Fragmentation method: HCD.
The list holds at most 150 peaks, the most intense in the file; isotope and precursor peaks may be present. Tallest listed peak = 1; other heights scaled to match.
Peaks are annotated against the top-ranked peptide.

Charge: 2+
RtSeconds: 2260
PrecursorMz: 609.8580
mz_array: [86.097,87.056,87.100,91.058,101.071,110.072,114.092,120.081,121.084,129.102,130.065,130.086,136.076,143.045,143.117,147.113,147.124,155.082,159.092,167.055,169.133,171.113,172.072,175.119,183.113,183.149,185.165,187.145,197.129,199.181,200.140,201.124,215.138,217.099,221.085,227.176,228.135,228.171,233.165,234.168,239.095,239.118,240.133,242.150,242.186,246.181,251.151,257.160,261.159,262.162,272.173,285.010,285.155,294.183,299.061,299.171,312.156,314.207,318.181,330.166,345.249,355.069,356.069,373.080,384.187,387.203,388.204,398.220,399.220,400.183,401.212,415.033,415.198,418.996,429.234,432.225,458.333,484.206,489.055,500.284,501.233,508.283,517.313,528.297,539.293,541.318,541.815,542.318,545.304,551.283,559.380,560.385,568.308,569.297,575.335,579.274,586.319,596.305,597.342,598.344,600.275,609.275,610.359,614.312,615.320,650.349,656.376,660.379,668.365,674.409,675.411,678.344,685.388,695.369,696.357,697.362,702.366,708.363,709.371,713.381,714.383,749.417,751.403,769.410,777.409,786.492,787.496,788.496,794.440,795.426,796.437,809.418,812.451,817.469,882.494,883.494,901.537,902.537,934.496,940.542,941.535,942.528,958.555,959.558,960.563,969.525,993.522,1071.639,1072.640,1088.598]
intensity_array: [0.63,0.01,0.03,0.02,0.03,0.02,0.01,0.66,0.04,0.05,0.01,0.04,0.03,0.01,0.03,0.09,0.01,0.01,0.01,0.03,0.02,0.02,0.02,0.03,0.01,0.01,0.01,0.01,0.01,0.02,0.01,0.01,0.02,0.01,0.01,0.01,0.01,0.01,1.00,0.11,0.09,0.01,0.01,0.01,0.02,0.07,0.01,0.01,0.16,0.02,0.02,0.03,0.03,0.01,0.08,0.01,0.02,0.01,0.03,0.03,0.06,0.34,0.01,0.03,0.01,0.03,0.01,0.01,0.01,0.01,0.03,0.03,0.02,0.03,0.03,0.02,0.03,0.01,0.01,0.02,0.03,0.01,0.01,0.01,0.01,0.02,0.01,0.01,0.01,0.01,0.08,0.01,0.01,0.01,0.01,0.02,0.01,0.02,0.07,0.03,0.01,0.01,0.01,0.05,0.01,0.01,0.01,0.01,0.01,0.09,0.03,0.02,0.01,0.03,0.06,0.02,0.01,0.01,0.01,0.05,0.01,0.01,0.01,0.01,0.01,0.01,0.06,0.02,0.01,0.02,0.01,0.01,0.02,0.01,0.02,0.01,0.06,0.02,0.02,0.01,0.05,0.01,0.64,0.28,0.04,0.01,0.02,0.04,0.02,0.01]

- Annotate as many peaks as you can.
  86.097 L/I immonium, 87.056 N immonium, 87.100 L/I immonium iso1, 120.081 F immonium, 121.084 F immonium iso1, 129.102 y1-H2O, 130.086 y1-NH3, 143.117 int. IG-CO, 147.113 y1, 171.113 int. IG, 172.072 int. GN, 187.145 int. TL-CO, 197.129 int. TL-H2O, 200.140 int. NL-CO, 215.138 int. TL, 228.135 int. NL, 228.171 y2-H2O, 233.165 a2, 234.168 a2 iso1, 246.181 y2, 261.159 b2, 262.162 b2 iso1, 285.155 int. IGN, 312.156 int. LN[Deamidated]T-H2O, 314.207 int. TLV, 318.181 b3, 330.166 int. LN[Deamidated]T, 345.249 y3, 400.183 int. GNLN[Deamidated], 415.198 b4-NH3, 429.234 int. N[Deamidated]TLV, 432.225 b4, 458.333 y4, 517.313 a5, 545.304 b5, 559.380 y5, 560.385 y5 iso1, 674.409 y6, 675.411 y6 iso1, 787.496 y7, 788.496 y7 iso1, 901.537 y8, 902.537 y8 iso1, 940.542 y9-H2O, 941.535 y9-NH3, 958.555 y9, 959.558 y9 iso1, 960.563 y9 iso2, 1071.639 y10, 1072.640 y10 iso1

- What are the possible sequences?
  FIGNLN[Deamidated]TLVVK 0.99

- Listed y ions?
  y1, y2, y3, y4, y5, y6, y7, y8, y9 and y10.

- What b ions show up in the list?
  b2, b3, b4 and b5.

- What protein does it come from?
  Heterogeneous nuclear ribonucleoprotein C-like 1 (HNRNPCL1, O60812), residues 19 to 29 (not unique: other genes encoding it, 4).

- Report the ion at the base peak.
  The ion at m/z 233.165 is a2, corresponding to the first 2 residues (FI), charge 1+, minus CO.